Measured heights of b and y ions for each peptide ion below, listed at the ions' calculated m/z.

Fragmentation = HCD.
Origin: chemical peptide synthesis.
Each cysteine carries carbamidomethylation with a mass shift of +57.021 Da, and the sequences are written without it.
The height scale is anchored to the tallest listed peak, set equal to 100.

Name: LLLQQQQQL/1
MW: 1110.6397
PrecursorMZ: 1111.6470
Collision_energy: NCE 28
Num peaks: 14
227.175 32 b2
260.160 24 y2
340.259 22 b3
388.219 22 y3
468.318 48 b4
516.278 34 y4
596.377 82 b5
644.336 49 y5
724.435 100 b6
772.395 30 y6
852.494 94 b7
885.479 33 y7
980.552 69 b8
998.563 5 y8

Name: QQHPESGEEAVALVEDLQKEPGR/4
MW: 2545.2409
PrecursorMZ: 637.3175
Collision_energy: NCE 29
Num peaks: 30
175.119 2 y1
257.124 2 b2
293.669 1 y5²⁺
310.643 2 b5²⁺
329.193 21 y3
394.183 5 b3
414.240 4 y7²⁺
447.191 5 b8²⁺
458.236 9 y4
471.754 4 y8²⁺
511.712 23 b9²⁺
536.275 13 y9²⁺
547.231 28 b10²⁺
585.809 41 y10²⁺
596.765 5 b11²⁺
620.279 3 b5
632.284 2 b12²⁺
642.351 50 y11²⁺
677.870 100 y12²⁺
714.389 6 y6
718.362 1 y20³⁺
727.404 32 y13²⁺
762.923 18 y14²⁺
827.444 9 y15²⁺
893.375 7 b8
942.500 8 y8
1022.417 6 b9
1071.543 9 y9
1093.454 14 b10
1170.611 4 y10

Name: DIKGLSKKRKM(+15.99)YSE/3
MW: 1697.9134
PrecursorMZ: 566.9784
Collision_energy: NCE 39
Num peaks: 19
148.060 51 y1
229.118 11 b2
235.092 38 y2
398.156 7 y3
414.235 9 b4
513.825 4 b9²⁺
527.319 2 b5
586.808 9 y9²⁺
614.351 2 b6
643.350 11 y10²⁺
651.390 2 b11²⁺
671.861 100 y11²⁺
673.286 2 y5
732.921 2 b12²⁺
735.909 69 y12²⁺
829.387 5 y6
957.482 7 y7
1085.577 4 y8
1172.609 5 y9

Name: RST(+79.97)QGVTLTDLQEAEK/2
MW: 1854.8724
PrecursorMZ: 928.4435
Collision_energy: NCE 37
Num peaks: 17
147.113 90 y1
244.140 59 b2
276.155 64 y2
347.193 100 y3
425.154 14 b3
476.235 70 y4
553.213 12 b4
570.258 13 b10²⁺
604.294 27 y5
652.341 27 y12²⁺
709.303 50 b6
717.378 38 y6
810.351 20 b7
923.435 17 b8
1139.509 97 b10
1147.584 15 y10
1252.593 30 b11

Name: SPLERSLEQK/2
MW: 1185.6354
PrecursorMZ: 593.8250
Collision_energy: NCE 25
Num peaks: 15
147.113 30 y1
185.092 4 b2
275.171 54 y2
298.176 5 b3
404.214 5 y3
427.219 6 b4
501.783 4 y8²⁺
520.772 17 b9²⁺
550.309 27 y9²⁺
760.431 6 y6
783.436 15 b7
889.474 11 y7
912.479 100 b8
1002.558 10 y8
1040.537 40 b9

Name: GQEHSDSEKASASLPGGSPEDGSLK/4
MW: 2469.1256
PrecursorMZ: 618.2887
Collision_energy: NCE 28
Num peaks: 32
147.113 3 y1
186.087 2 b2
260.197 2 y2
373.190 41 y7²⁺
404.250 8 y4
416.706 2 y8²⁺
452.189 2 b4
499.712 2 b9²⁺
519.277 5 y5
522.254 100 y11²⁺
535.231 5 b10²⁺
539.221 2 b5
575.927 2 b18³⁺
578.747 4 b11²⁺
608.278 2 b19³⁺
614.265 12 b12²⁺
648.320 5 y6
654.248 3 b6
657.781 22 b13²⁺
714.323 40 b14²⁺
745.373 50 y7
791.361 4 b16²⁺
819.871 6 b17²⁺
832.405 6 y8
863.387 6 b18²⁺
870.322 10 b8
889.426 12 y9
946.448 29 y10
998.417 4 b9
1043.500 10 y11
1069.454 5 b10
1314.556 2 b13

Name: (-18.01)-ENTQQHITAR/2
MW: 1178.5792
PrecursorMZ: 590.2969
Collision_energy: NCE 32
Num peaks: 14
175.119 47 y1
226.082 12 b2
246.156 22 y2
327.130 15 b3
347.204 92 y3
455.188 22 b4
460.288 79 y4
477.759 23 y8²⁺
583.247 12 b5
597.347 100 y5
720.306 41 b6
725.405 62 y6
833.390 20 b7
934.438 11 b8

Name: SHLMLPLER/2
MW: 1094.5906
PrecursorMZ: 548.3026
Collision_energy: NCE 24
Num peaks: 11
175.119 6 y1
225.098 92 b2
338.182 48 b3
469.223 16 b4
504.787 21 y8²⁺
514.298 33 y4
582.307 16 b5
627.382 20 y5
758.423 67 y6
871.507 100 y7
921.486 2 b8

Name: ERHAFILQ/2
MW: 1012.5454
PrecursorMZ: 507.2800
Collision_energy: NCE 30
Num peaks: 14
147.076 100 y1
247.627 2 b4²⁺
260.160 58 y2
286.151 5 b2
321.161 35 b5²⁺
377.703 45 b6²⁺
423.210 3 b3
434.245 16 b7²⁺
494.247 14 b4
520.313 2 y4
641.315 55 b5
728.409 2 y6
754.399 87 b6
867.484 57 b7

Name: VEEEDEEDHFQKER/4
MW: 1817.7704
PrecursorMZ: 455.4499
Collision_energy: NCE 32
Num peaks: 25
175.119 35 y1
216.632 1 y3²⁺
229.118 44 b2
280.661 2 y4²⁺
282.152 4 y6³⁺
304.162 22 y2
320.495 3 y7³⁺
354.195 9 y5²⁺
358.161 10 b3
422.725 97 y6²⁺
432.257 33 y3
444.865 5 y10³⁺
480.238 54 y7²⁺
487.203 4 b4
544.760 62 y8²⁺
560.315 39 y4
602.230 6 b5
609.281 54 y9²⁺
666.794 100 y10²⁺
707.383 57 y5
731.316 40 y11²⁺
795.837 5 y12²⁺
844.442 14 y6
959.469 6 y7
1088.512 3 y8

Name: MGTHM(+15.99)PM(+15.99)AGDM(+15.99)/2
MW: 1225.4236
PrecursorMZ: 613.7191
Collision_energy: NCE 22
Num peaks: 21
166.053 100 y1
189.069 3 b2
281.080 57 y2
338.102 53 y3
409.139 53 y4
427.176 13 b4
445.172 4 b8²⁺
473.683 5 b9²⁺
519.688 5 y9²⁺
531.196 73 b10²⁺
548.199 11 y10²⁺
574.211 83 b5
653.227 75 y6
800.262 18 y7
818.299 52 b7
889.336 71 b8
937.321 5 y8
946.358 46 b9
1038.369 4 y9
1061.385 97 b10
1095.390 10 y10

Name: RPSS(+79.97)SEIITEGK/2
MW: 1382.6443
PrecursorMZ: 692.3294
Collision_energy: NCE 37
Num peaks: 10
147.113 46 y1
204.134 100 y2
254.161 77 b2
333.177 28 y3
341.193 8 b3
434.225 47 y4
547.309 11 y5
724.266 7 b6
837.350 25 b7
950.434 8 b8

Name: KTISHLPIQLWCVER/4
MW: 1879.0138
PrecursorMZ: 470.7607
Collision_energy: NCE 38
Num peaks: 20
175.119 37 y1
202.119 1 y3²⁺
282.134 2 y4²⁺
284.166 4 b5²⁺
304.162 19 y2
340.206 3 b9³⁺
340.708 6 b6²⁺
389.235 21 b7²⁺
403.230 40 y3
430.266 1 b4
445.777 15 b8²⁺
509.806 11 b9²⁺
563.261 100 y4
566.348 3 b10²⁺
567.325 17 b5
680.409 28 b6
749.340 24 y5
777.462 2 b7
890.546 8 b8
1018.604 5 b9

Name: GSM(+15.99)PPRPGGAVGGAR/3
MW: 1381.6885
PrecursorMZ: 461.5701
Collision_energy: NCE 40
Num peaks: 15
145.061 3 b2
175.119 14 y1
292.096 2 b3
303.178 2 y3
360.199 15 y4
371.204 5 y9²⁺
449.254 9 y10²⁺
459.267 5 y5
497.781 32 y11²⁺
530.305 1 y6
546.307 100 y12²⁺
587.326 2 y7
619.825 2 y13²⁺
644.347 3 y8
741.400 29 y9